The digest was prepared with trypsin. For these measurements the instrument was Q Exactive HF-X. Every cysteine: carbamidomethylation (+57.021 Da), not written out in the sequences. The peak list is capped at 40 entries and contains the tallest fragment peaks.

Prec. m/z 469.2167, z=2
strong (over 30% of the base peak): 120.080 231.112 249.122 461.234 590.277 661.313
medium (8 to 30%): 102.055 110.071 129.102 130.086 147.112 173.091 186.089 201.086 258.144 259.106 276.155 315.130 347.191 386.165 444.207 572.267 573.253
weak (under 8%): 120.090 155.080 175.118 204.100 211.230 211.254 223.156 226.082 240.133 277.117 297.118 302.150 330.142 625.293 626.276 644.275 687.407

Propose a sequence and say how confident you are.
EFAENAEK
Reliability: 99%
Competing matches: -

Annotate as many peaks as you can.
{"102.055": "a1", "120.080": "Imm-F", "129.102": "y1-H2O", "130.086": "y1-NH3", "147.112": "y1", "173.091": "AE-CO internal", "201.086": "AE internal", "249.122": "a2", "258.144": "y2-H2O", "259.106": "b2-H2O", "276.155": "y2", "277.117": "b2", "297.118": "AEN-H2O internal", "315.130": "AEN internal", "330.142": "b3-H2O", "347.191": "y3", "386.165": "AENA internal", "444.207": "y4-NH3", "461.234": "y4", "572.267": "y5-H2O", "573.253": "y5-NH3", "590.277": "y5", "661.313": "y6"}

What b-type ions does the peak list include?
b2.

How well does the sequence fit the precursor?
The expected m/z is 469.2167, making the error 0.0 ppm.

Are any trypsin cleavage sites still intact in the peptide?
Count: 0.

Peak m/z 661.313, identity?
The peak at m/z 661.313 comes from y6, that is, the last 6 residues (AENAEK), charge 1+.